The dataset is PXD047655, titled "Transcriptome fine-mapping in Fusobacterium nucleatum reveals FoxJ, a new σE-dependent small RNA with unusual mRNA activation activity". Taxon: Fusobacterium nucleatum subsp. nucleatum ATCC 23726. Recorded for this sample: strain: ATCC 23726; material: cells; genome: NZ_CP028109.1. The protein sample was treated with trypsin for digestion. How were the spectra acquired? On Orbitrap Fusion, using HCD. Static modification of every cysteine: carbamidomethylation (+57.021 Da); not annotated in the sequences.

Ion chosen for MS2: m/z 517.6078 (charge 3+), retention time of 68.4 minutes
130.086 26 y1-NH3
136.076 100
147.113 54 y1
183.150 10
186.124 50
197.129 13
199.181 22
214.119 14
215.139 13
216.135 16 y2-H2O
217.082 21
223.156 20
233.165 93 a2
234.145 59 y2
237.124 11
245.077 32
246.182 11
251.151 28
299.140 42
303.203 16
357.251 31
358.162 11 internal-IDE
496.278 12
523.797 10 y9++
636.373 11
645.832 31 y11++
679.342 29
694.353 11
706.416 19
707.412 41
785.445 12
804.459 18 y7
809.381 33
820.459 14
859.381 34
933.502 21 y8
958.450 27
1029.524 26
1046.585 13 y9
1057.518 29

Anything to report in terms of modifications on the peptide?
No modification to report.

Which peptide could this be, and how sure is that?
FIDELETRDVVSK, firm, 99%